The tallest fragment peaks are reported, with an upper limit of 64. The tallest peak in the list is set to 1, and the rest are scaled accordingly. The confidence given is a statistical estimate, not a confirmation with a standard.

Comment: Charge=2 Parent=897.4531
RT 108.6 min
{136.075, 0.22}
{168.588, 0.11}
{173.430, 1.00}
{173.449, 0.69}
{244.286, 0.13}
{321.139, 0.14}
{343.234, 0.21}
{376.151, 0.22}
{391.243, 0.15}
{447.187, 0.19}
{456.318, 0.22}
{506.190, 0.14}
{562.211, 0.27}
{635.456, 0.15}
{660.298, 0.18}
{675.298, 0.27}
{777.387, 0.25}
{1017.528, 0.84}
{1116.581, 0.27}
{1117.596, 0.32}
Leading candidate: ETYANVVPEDGYLPVK
Confidence: 90%
Could also be: none
Modifications: none
Chemical formula: C82H124N18O27
Monoisotopic mass: 1792.8883 Da
Intensity explained: 53%
Cleavages seen: 4 of 15
From protein: Tudor domain-containing protein 1 (Tdrd1, Q99MV1)
Position in protein: 295-310
Stretches of unproven order: E1-V6, P8-Y12, P14-K16
Fragment ions: imm Y 136.075; y(3) 343.234; b(3)-H2O 376.151; b(4)-H2O 447.187; y(4) 456.318; b(5)-NH3 562.211; b(6)-H2O 660.298; int. PEDGYL 675.298; b(7) 777.387; y(9) 1017.528; y(10) 1116.581

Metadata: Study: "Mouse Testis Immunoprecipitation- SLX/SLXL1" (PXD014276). Biological source: Mus musculus. Experimental condition: material: testis lysate; treatment: SLX/SLXL1 antibody immunoprecipitation. Peptides were produced with trypsin as the protease. Fragmented using HCD.